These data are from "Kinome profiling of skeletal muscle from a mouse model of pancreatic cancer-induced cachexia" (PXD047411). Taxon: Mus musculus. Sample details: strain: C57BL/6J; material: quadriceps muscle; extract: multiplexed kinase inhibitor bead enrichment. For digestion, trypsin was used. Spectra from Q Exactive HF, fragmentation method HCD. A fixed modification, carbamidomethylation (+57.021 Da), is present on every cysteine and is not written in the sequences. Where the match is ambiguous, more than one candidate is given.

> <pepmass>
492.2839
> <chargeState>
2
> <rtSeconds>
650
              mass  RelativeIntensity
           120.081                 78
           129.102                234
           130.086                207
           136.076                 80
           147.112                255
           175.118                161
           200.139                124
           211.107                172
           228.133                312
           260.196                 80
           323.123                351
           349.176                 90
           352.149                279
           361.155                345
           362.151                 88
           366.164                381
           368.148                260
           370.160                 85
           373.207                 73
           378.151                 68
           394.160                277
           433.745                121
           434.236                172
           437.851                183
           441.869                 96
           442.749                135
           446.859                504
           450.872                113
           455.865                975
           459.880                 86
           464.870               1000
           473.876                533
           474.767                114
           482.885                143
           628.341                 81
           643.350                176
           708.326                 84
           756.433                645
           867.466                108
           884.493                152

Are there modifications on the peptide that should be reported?
Modifications to report: none.

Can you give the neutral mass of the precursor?
982.553 Da, from (m/z − 1.00728) × 2.

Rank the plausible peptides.
  VQLNRPEK (confidence 99%)

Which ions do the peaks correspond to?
[(129.102, "y1-18"), (130.086, "y1-17"), (147.112, "y1"), (200.139, "a2"), (211.107, "b2-17"), (228.133, "b2"), (373.207, "y3"), (433.745, "y7-18^2"), (434.236, "y7-17^2"), (442.749, "y7^2"), (643.350, "y5"), (756.433, "y6"), (867.466, "y7-17"), (884.493, "y7")]